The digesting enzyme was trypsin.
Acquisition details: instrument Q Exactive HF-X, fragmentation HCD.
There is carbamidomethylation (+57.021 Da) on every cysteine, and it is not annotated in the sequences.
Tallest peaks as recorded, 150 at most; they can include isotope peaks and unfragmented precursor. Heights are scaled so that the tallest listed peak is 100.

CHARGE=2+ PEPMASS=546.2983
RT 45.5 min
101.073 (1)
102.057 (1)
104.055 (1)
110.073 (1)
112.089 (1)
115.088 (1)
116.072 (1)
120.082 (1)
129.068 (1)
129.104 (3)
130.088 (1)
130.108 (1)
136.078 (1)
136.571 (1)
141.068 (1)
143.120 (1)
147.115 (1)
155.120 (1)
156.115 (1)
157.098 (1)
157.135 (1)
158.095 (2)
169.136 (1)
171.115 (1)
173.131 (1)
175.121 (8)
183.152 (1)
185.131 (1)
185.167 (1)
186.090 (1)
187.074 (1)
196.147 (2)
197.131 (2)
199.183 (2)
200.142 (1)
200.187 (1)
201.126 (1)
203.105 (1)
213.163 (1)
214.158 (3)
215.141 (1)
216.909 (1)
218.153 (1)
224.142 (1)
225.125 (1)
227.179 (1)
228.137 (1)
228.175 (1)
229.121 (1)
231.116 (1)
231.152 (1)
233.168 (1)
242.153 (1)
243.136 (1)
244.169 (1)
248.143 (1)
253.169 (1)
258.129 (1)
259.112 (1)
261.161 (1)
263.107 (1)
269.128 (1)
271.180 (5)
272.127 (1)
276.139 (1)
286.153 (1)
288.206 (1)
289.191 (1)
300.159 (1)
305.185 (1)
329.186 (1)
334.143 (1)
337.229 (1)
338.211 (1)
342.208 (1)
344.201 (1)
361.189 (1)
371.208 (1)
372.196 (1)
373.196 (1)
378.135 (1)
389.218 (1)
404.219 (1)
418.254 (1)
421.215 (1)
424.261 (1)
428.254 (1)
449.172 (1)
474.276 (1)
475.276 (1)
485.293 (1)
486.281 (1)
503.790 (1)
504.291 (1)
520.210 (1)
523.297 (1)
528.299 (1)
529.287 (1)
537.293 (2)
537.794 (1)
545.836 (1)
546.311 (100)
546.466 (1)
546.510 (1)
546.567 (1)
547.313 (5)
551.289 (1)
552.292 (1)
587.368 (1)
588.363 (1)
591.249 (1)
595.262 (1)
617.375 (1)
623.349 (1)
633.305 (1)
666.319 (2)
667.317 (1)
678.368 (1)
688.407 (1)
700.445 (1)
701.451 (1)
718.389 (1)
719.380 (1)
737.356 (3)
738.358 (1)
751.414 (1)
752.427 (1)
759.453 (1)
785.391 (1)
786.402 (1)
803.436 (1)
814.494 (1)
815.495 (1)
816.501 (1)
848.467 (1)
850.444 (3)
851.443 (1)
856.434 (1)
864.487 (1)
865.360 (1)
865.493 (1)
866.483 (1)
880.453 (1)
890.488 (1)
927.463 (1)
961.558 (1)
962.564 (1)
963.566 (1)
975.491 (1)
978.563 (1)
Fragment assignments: 101.073 (a1); 120.082 (immonium F); 129.104 (y1-H2O); 130.088 (y1-NH3); 130.108 (y1-H2O iso1); 147.115 (y1); 200.142 (y2-H2O); 201.126 (y2-NH3); 214.158 (a2); 218.153 (y2); 224.142 (b2-H2O); 225.125 (b2-NH3); 242.153 (b2); 271.180 (y3-H2O); 289.191 (y3); 300.159 (internal LAD); 334.143 (internal ADF); 337.229 (b3-H2O); 338.211 (b3-NH3); 378.135 (internal DFD); 404.219 (y4); 449.172 (internal ADFD); 523.297 (b5-H2O); 537.293 (parent-H2O 2+); 537.794 (parent-H2O 2+ iso1); 551.289 (y5); 552.292 (y5 iso1); 666.319 (y6); 667.317 (y6 iso1); 737.356 (y7); 738.358 (y7 iso1); 785.391 (b7-H2O); 850.444 (y8); 851.443 (y8 iso1); 856.434 (b8-H2O); 927.463 (b9-H2O)
What it could be:
1) QILADFDAAK [confident, 99%]
PTMs: none
Molecular formula: C49H78N12O16
Monoisotopic mass: 1090.5659 Da
Explained intensity: 20%
Bonds covered: 8 of 9
Stretches of unproven order: Q1-I2